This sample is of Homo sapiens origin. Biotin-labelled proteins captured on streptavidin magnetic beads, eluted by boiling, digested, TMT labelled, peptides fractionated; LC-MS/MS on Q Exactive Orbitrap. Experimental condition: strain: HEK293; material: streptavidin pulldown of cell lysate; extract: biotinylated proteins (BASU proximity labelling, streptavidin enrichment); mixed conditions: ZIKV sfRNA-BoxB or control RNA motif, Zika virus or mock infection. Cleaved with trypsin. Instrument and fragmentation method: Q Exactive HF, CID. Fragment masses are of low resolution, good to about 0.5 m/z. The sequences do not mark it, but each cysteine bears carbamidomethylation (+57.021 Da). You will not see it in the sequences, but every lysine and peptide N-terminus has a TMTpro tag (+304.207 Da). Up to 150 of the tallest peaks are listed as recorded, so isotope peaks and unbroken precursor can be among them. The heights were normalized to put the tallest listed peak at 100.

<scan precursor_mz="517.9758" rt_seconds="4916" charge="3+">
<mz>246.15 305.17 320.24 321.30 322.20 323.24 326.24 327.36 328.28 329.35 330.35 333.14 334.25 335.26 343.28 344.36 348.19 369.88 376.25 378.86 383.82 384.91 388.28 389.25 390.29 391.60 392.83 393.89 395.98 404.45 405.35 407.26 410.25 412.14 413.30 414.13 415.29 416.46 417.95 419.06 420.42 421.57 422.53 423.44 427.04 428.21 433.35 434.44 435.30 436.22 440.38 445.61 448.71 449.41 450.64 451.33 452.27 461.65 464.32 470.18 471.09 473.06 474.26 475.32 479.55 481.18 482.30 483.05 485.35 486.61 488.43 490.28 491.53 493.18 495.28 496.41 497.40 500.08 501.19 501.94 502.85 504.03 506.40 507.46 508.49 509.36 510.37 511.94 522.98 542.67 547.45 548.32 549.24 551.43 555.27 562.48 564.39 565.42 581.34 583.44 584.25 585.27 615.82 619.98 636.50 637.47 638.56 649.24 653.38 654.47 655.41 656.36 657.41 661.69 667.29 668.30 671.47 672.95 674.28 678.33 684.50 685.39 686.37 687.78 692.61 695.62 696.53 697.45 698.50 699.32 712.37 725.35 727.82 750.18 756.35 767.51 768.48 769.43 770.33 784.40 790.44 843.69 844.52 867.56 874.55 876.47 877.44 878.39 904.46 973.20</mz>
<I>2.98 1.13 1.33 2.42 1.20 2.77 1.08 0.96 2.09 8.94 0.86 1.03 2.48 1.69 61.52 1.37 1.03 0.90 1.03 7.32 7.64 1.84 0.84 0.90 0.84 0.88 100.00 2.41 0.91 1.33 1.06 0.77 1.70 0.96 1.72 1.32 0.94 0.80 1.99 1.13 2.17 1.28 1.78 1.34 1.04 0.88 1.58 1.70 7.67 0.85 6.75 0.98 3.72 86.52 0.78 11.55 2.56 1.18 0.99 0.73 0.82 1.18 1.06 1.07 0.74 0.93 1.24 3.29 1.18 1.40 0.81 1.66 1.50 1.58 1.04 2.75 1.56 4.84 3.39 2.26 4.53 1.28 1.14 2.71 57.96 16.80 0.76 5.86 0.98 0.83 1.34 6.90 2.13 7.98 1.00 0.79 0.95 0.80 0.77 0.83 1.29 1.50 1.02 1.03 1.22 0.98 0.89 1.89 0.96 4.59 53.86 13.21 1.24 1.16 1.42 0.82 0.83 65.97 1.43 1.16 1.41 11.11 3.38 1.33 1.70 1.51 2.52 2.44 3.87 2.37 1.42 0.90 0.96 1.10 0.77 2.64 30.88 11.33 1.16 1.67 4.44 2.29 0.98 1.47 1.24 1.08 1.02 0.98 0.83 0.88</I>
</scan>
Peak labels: 451.33 y1, 508.49 y2, 655.41 y3, 328.28 y3 2+, 768.48 y4, 502.85 y6 2+, 548.32 b2, 685.39 b3, 343.28 b3 2+, 392.83 b4 2+, 449.41 b5 2+, 551.43 b7 2+, 452.27 y1 M+1, 509.36 y2 M+1, 549.24 b2 M+1, 656.36 y3 M+1, 686.37 b3 M+1, 769.43 y4 M+1
ID: DQHVLFGK
Est. probability: 0.99
Also possible: none found
Formula: C59[13C]14H116N14[15N]4O18 | Calculated mass: 1550.9066 Da | Organism: Homo sapiens | Cleavage: one end was not made by the enzyme